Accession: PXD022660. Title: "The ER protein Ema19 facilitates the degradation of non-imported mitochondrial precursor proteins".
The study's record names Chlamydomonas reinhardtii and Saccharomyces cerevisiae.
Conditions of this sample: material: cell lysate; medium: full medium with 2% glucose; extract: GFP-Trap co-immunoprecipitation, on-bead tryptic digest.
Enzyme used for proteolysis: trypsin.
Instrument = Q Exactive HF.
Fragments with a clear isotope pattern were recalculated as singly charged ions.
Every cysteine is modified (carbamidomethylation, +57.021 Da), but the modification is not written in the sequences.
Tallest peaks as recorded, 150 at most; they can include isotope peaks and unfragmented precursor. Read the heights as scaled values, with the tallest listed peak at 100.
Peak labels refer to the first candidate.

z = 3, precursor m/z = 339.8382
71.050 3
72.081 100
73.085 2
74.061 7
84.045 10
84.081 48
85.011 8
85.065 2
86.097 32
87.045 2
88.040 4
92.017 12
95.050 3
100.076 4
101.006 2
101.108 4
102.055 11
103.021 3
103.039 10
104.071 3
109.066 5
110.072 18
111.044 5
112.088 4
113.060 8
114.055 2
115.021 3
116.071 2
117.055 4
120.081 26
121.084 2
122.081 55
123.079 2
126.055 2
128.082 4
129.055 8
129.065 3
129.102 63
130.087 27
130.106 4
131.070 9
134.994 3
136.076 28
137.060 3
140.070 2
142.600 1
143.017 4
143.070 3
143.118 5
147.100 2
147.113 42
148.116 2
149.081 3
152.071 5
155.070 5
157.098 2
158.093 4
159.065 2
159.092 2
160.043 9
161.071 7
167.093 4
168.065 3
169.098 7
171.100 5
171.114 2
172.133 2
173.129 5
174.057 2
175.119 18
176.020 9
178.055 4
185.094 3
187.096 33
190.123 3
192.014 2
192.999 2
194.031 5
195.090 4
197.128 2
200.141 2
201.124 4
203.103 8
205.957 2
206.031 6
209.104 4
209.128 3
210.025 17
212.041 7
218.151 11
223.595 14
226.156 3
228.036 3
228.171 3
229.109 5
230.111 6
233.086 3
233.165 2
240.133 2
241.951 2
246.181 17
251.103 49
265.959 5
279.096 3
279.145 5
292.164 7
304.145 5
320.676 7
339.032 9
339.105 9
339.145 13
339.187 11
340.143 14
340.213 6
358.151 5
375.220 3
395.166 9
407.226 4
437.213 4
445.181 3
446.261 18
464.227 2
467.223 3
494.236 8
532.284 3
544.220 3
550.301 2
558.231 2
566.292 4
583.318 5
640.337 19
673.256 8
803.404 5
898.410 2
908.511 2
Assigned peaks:
147.113 y1
74.061 y1 2+
246.181 y2
375.220 y3
446.261 y4
583.318 y5
292.164 y5 2+
640.337 y6
320.676 y6 2+
803.404 y7
129.102 y1-H2O
130.087 y1-NH3
228.171 y2-H2O
566.292 y5-NH3
358.151 internal YGH
395.166 internal GHAE
437.213 internal HAEV
72.081 immonium V
84.045 immonium E-H2O
84.081 immonium K-NH3
88.040 immonium D
101.108 immonium K
102.055 immonium E
110.072 immonium H
136.076 immonium Y
73.085 immonium V isotope
130.106 y1-H2O isotope
148.116 y1 isotope
Peptide matches:
#1 VDYGHAEVK (very strong, 99%)
Mass error: +0.1 ppm; Backbone bonds with an ion: 7 of 8; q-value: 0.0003; Protein match: Glutamate synthase [NADH] (GLT1, Q12680); Residues: 1976-1984; Neutral mass: 1016.493 Da; Order not shown by the fragments: V1-D2